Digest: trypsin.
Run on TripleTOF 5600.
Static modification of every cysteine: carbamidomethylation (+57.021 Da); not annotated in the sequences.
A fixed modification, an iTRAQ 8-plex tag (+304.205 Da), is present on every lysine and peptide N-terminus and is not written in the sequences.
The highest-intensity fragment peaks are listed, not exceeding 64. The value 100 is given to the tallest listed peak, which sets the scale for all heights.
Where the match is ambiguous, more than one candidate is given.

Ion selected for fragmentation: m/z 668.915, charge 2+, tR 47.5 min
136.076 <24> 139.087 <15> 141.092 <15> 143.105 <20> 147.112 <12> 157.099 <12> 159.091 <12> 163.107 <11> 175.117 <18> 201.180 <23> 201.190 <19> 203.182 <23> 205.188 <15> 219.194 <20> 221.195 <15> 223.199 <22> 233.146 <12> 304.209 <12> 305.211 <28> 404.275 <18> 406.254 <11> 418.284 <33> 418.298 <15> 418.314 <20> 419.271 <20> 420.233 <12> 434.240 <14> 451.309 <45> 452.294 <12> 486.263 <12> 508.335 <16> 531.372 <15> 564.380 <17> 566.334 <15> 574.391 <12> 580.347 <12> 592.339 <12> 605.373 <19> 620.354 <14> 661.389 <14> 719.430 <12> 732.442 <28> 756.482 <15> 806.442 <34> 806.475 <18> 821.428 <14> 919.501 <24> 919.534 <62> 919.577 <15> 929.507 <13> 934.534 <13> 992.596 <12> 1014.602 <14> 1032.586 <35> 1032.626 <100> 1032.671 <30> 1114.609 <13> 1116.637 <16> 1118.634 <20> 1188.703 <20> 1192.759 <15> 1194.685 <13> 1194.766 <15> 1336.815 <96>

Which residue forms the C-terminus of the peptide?
Arginine (R).

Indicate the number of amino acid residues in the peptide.
Length: 9 residues.

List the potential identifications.
IISNLFLGR 0.99

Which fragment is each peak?
y1 = 175.12; whole tag = 305.21; b1 = 418.30; b2 = 531.37; y5 = 605.37; y6 = 719.43; b4 = 732.44; y7 = 806.44; y8 = 919.53; b6 = 992.60; precursor = 1336.82